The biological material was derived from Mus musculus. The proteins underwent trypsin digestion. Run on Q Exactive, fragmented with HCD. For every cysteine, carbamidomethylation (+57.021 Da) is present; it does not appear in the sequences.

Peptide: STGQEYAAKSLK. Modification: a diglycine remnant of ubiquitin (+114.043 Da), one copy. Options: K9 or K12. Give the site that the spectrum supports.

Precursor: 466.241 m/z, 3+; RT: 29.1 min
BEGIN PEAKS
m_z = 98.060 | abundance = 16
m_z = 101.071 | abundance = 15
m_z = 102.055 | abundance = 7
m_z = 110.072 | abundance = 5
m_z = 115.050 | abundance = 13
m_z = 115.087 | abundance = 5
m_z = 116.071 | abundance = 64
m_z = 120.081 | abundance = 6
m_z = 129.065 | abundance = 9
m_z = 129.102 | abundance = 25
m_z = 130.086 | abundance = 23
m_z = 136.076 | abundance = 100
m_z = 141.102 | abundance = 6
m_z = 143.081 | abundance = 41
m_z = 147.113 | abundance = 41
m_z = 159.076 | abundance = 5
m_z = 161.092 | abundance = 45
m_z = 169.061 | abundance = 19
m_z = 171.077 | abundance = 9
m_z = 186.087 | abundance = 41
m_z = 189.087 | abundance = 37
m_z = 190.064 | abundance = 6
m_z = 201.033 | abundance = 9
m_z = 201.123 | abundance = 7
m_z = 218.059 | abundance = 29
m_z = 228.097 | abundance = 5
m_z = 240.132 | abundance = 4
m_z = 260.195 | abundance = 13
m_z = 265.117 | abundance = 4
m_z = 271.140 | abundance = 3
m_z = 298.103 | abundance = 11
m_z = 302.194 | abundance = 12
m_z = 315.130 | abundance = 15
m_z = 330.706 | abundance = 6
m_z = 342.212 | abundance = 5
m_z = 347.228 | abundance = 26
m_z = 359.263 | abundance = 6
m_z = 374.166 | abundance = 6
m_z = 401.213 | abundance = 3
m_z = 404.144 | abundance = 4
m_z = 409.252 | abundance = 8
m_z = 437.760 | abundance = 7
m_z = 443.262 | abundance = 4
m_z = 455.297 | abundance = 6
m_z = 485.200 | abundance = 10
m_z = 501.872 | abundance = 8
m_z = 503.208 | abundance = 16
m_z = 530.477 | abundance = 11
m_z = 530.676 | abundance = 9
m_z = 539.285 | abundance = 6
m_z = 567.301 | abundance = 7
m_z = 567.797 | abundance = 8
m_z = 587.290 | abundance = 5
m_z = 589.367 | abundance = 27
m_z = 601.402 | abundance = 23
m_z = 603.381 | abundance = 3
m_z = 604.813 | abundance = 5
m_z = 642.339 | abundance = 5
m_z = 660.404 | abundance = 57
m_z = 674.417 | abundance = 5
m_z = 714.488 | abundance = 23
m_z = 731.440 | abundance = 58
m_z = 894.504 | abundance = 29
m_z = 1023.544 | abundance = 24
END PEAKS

K9 bears the modification, and the peptide is STGQEYAAK(+114.04)SLK. y1 at 147.113, y2 at 260.195 and y3 at 347.228 will fit K9 but will not fit K12.

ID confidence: very high, 99%
Interpreted peaks: [(147.113, "y1 +K"), (260.195, "y2 +L"), (347.228, "y3 +S"), (589.367, "y4 +K(+114.04)"), (660.404, "y5 +A"), (330.706, "y5^2"), (731.440, "y6 +A"), (894.504, "y7 +Y"), (1023.544, "y8 +E"), (604.813, "y10^2 +GQ"), (189.087, "b2 +ST"), (374.166, "b4 +GQ"), (503.208, "b5 +E"), (129.102, "y1-H2O"), (130.086, "y1-NH3"), (567.301, "y9-H2O^2"), (567.797, "y9-NH3^2"), (171.077, "b2-H2O"), (228.097, "b3-H2O"), (485.200, "b5-H2O"), (161.092, "a2"), (115.087, "internal AA-CO"), (143.081, "internal AA"), (159.076, "internal TG"), (186.087, "internal GQ"), (201.123, "internal SL"), (315.130, "internal GQE"), (401.213, "internal AK(+114.04)S"), (443.262, "internal K(+114.04)SL"), (101.071, "imm(Q)"), (102.055, "imm(E)"), (136.076, "imm(Y)")]